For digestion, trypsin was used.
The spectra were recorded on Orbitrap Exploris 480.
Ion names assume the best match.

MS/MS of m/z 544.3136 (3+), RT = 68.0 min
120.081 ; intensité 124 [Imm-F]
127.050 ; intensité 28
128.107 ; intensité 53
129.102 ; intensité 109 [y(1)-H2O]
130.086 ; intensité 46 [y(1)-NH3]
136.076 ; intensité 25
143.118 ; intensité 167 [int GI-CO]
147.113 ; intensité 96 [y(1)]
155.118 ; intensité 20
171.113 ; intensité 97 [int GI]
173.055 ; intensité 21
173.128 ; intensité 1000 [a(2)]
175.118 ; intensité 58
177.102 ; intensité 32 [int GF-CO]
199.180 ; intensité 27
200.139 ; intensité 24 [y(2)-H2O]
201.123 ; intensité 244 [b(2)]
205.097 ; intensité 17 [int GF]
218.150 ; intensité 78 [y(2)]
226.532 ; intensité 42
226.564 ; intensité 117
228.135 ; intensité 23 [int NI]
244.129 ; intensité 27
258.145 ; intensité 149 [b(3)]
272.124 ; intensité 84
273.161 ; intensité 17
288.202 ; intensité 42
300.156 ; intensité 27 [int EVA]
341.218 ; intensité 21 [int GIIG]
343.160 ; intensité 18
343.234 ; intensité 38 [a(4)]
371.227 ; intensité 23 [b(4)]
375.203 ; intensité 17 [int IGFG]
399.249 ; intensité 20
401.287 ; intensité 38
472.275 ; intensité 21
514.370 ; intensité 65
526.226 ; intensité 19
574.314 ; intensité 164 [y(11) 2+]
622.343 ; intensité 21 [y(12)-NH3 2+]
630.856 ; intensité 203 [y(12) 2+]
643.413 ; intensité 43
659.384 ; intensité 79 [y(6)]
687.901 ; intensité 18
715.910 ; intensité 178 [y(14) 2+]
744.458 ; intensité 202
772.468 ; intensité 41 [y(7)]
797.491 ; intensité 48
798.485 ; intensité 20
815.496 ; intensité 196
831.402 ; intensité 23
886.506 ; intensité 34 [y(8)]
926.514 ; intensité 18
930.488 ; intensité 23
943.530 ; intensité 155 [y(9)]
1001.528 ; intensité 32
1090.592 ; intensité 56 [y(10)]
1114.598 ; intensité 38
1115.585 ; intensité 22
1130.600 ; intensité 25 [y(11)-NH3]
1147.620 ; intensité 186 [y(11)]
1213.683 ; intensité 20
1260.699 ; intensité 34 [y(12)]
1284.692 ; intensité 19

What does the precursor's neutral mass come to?
1629.919 Da, where the mass equals 3 times (m/z − 1.00728).

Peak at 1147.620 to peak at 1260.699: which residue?
Spacing 113.079 -> leucine or isoleucine (L/I), residue mass 113.084.

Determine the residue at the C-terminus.
The residue is lysine (K).

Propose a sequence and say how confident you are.
TVGIIGFGNIGREVAK [almost certain]

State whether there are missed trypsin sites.
Missed after R12; count 1.

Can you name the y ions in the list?
y1, y2, y6, y7, y8, y9, y10, y11, y12 and y14.